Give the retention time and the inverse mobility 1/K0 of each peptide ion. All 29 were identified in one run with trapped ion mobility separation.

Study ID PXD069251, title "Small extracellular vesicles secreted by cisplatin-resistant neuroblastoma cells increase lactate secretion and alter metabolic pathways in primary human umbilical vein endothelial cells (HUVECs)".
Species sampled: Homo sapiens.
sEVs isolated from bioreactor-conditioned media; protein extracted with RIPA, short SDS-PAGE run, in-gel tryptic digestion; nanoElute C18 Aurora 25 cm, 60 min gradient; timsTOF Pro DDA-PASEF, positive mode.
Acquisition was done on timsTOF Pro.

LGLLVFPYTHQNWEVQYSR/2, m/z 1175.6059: 46.4 min, 1/K0 1.293
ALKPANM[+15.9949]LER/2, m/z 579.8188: 11.3 min, 1/K0 0.925
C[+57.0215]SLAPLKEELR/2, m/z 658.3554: 23.3 min, 1/K0 1.004
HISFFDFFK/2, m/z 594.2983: 48.1 min, 1/K0 0.923
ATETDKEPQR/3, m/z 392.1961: 8.7 min, 1/K0 0.683
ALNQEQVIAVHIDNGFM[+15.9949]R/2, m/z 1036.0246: 33.9 min, 1/K0 1.197
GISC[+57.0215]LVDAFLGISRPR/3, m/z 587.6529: 53.5 min, 1/K0 0.881
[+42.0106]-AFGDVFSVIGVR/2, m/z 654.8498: 55.9 min, 1/K0 0.959
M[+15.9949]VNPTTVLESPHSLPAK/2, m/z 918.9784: 28.5 min, 1/K0 1.137
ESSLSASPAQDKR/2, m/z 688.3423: 9.8 min, 1/K0 0.958
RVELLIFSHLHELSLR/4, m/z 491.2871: 41.2 min, 1/K0 0.820
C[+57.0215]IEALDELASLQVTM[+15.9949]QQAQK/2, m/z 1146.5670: 44.8 min, 1/K0 1.350
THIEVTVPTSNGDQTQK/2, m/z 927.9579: 19.5 min, 1/K0 1.091
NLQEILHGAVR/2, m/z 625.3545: 29.1 min, 1/K0 0.932
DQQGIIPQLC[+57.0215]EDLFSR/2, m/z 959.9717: 52.8 min, 1/K0 1.125
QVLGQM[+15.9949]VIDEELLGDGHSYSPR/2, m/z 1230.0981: 39.2 min, 1/K0 1.317
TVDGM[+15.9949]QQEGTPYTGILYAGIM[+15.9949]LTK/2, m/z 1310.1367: 49.0 min, 1/K0 1.319
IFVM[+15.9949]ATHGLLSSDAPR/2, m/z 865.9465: 29.0 min, 1/K0 1.158
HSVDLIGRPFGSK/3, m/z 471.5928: 21.6 min, 1/K0 0.789
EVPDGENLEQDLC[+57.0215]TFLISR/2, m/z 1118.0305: 56.1 min, 1/K0 1.219
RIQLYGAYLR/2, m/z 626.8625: 27.4 min, 1/K0 0.955
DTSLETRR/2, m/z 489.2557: 9.4 min, 1/K0 0.823
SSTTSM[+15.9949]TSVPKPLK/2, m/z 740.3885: 13.1 min, 1/K0 1.022
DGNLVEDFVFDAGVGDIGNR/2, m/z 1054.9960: 56.9 min, 1/K0 1.178
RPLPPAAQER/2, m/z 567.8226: 9.9 min, 1/K0 0.874
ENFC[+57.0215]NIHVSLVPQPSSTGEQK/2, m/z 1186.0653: 32.9 min, 1/K0 1.212
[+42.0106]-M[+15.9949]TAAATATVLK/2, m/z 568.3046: 25.3 min, 1/K0 0.870
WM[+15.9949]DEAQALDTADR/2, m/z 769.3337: 24.7 min, 1/K0 1.005
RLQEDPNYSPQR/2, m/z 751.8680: 11.9 min, 1/K0 1.005